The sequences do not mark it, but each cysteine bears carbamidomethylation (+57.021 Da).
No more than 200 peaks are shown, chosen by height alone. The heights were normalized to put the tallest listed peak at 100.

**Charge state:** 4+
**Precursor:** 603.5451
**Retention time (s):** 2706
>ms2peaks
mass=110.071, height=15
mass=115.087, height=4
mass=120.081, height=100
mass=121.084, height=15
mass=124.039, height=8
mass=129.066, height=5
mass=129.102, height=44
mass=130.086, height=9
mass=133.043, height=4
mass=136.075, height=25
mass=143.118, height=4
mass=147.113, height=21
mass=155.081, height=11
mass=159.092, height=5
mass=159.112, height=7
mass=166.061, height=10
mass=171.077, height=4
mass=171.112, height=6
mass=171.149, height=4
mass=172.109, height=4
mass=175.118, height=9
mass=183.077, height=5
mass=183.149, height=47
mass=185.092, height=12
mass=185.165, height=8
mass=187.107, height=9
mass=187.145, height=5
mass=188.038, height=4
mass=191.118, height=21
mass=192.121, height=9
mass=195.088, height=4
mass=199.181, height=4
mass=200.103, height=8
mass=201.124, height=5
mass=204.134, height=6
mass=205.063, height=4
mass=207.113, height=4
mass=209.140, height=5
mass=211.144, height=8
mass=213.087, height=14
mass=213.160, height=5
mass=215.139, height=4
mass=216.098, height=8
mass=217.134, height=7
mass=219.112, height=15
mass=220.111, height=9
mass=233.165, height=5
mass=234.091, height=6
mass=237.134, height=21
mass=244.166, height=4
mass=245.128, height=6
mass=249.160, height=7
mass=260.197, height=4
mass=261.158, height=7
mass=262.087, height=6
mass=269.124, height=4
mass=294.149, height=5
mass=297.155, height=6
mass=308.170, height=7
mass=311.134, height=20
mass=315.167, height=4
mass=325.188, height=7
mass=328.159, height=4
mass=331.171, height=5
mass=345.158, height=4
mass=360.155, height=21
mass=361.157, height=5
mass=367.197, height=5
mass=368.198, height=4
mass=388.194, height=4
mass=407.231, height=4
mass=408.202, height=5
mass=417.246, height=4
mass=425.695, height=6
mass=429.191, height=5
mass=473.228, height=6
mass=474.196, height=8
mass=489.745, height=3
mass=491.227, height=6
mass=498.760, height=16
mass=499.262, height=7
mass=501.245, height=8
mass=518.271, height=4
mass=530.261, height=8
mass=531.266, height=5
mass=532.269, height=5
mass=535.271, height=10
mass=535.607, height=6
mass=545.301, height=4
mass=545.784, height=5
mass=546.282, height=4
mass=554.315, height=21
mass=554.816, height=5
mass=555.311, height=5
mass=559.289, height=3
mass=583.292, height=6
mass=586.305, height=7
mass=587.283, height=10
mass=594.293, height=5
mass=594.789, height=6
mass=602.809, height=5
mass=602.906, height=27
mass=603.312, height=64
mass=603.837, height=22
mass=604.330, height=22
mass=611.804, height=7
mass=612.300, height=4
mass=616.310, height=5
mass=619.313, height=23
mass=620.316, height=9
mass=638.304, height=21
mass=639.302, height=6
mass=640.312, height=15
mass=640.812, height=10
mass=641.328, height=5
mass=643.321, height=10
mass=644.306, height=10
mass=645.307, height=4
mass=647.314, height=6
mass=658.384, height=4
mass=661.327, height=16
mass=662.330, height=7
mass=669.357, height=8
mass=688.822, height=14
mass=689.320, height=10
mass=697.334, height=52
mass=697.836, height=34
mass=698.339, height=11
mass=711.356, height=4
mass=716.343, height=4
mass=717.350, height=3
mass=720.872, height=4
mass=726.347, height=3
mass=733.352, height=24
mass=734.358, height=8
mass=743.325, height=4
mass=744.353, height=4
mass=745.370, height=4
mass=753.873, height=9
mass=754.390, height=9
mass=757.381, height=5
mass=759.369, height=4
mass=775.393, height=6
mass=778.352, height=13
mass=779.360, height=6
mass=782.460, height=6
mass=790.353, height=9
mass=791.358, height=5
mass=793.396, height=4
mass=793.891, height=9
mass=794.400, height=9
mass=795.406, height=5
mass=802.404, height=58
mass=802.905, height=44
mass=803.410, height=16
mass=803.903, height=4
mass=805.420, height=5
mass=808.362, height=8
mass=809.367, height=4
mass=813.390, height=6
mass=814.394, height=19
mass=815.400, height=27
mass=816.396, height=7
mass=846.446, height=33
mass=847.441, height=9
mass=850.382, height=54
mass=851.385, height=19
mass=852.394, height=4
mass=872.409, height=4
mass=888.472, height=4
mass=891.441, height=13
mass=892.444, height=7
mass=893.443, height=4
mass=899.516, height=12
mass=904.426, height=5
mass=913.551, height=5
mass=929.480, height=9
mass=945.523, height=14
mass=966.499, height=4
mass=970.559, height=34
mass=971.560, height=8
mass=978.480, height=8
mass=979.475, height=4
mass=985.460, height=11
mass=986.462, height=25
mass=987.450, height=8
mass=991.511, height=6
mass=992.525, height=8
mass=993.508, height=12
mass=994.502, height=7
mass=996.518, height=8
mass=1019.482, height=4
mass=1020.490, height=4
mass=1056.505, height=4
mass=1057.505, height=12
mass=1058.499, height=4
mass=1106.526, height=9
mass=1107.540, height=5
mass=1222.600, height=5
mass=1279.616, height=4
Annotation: 501.25 y3+ +YRY; 638.30 y4+ +H; 850.38 y6+ +PD; 425.70 y6++; 978.48 y7+ +K; 489.75 y7++; 1222.60 y9+ +PF; 611.80 y9++; 408.20 y9+++; 1279.62 y10+ +G; 640.31 y10++; 697.33 y11++ +N; 753.87 y12++ +I; 802.40 y13++ +P; 535.27 y13+++; 904.43 y15++ +GM(+15.99); 1106.53 y18++ +QYL; 200.10 b2+ +QA; 328.16 b3+ +Q; 491.23 b4+ +Y; 661.33 b6+ +LG; 808.36 b7+ +M(+15.99); 688.82 y11-NH3++; 745.37 y12-NH3++; 793.40 y13-H2O++; 793.89 y13-NH3++; 183.08 b2-NH3+; 311.13 b3-NH3+; 474.20 b4-NH3+; 586.31 b5-H2O+; 587.28 b5-NH3+; 643.32 b6-H2O+; 644.31 b6-NH3+; 790.35 b7-H2O+; 172.11 a2+; 269.12 internal-NGP; 325.19 internal-PIN; 110.07 imm. H; 120.08 imm. F; 136.08 imm. Y; 121.08 imm. F isotope; 535.61 y13+++ isotope; 612.30 y9++ isotope; 639.30 y4+ isotope; 640.81 y10++ isotope; 645.31 b6-NH3+ isotope; 662.33 b6+ isotope; 689.32 y11-NH3++ isotope; 697.84 y11++ isotope; 698.34 y11++ 2nd isotope; 791.36 b7-H2O+ isotope; 794.40 y13-NH3++ isotope; 802.91 y13++ isotope; 803.41 y13++ 2nd isotope; 809.37 b7+ isotope; 851.39 y6+ isotope; 852.39 y6+ 2nd isotope; 979.48 y7+ isotope
Best hit: QAQYLGM(+15.99)PINGPFKPDHYRY (confidence 99%)
PTMs: oxidation on M7; Monoisotopic mass: 2410.1528 Da; Precursor mass error: -0.6 ppm; Cleavages seen: 14 of 19; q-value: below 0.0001; Measured neutral mass: 2410.151 Da

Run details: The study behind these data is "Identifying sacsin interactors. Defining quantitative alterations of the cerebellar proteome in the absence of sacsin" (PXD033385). Species listed for the study: Homo sapiens and Mus musculus. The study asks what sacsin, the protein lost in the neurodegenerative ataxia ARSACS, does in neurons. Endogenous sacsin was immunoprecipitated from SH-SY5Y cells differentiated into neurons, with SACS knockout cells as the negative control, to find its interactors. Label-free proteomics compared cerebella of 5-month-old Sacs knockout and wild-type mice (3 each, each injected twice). Conditions of this sample: strain: C57BL/6; material: cerebellum; genotype: Sacs knockout; extract: whole tissue lysate (8 M urea); method: Orbitrap Exploris 480. Digest: trypsin. Fragmented using HCD.